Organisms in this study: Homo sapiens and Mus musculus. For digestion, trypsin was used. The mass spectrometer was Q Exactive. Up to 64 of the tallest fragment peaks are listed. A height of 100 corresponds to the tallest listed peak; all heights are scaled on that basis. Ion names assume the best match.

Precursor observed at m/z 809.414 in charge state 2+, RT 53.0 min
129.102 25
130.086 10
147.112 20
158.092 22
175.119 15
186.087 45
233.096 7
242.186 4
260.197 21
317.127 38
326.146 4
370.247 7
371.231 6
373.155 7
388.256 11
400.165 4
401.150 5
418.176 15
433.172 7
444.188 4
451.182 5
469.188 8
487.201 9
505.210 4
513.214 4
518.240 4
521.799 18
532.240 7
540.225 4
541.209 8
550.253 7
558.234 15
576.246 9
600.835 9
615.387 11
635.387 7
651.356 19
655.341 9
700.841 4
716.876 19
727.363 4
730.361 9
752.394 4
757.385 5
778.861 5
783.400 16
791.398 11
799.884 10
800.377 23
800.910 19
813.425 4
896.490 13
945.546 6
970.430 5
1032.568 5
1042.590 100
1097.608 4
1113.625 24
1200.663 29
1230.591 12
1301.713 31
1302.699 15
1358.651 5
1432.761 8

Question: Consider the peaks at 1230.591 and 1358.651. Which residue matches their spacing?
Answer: For a gap of 128.060, the match is glutamine (Q), with residue mass 128.059.

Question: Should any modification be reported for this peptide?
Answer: Nope.

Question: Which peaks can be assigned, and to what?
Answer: y1 +K (147.112); y2 +L (260.197); y3 +Q (388.256); y5 +QV (615.387); y8 +SKD (945.546); y9 +P (1042.590); y9++ (521.799); y10 +A (1113.625); y11 +S (1200.663); y11++ (600.835); y12 +T (1301.713); y12++ (651.356); y13 +M (1432.761); y13++ (716.876); y14++ +A (752.394); b2 +NA (186.087); b3 +M (317.127); b4 +T (418.176); b5 +S (505.210); b6 +A (576.246); b12 (1230.591); b13 +Q (1358.651); y1-H2O (129.102); y1-NH3 (130.086); y2-H2O (242.186); y3-H2O (370.247); y3-NH3 (371.231); b4-H2O (400.165); b4-NH3 (401.150); b5-H2O (487.201); b6-H2O (558.234); b14-H2O++ (727.363); a2 (158.092); p-NH3++ (800.910); internal-MT (233.096); internal-PSKDQV (655.341)

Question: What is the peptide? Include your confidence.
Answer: NAMTSAPSKDQVQLK [firm]

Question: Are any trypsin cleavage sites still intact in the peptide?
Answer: The number of missed sites is 1: after K9.

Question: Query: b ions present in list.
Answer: b2, b3, b4, b5, b6, b12 and b13.